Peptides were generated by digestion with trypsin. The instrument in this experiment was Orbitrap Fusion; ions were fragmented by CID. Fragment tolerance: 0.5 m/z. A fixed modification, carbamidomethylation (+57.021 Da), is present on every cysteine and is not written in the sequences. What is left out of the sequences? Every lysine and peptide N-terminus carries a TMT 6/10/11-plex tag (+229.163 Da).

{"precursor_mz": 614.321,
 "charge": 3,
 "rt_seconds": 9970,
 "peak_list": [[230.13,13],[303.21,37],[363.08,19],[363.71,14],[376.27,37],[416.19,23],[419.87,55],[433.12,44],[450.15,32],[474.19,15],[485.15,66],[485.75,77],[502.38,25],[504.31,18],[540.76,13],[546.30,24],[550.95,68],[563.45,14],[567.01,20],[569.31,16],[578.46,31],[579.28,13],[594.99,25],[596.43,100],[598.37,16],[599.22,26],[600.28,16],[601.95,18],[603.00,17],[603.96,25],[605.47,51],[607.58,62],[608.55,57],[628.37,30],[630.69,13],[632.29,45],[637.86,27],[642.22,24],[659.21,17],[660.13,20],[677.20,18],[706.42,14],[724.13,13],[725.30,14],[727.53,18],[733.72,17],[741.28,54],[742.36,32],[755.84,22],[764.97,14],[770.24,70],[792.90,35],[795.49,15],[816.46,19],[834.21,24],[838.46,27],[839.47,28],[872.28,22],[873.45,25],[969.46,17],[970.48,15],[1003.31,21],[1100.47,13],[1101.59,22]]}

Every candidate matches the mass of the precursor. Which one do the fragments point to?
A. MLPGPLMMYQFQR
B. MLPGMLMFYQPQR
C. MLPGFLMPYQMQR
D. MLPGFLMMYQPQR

The answer is A.

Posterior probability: 99%
Explained peaks: [(303.21, "y2"), (419.87, "b6++"), (450.15, "y3"), (474.19, "b2"), (485.75, "b7++"), (502.38, "y7++"), (550.95, "b8++"), (578.46, "y4"), (579.28, "y4 M+1"), (607.58, "y9++"), (628.37, "b4"), (632.29, "b9++"), (725.30, "b5"), (741.28, "y5"), (742.36, "y5 M+1"), (770.24, "b11++"), (834.21, "b12++"), (838.46, "b6"), (872.28, "y6"), (969.46, "b7"), (1003.31, "y7"), (1100.47, "b8")]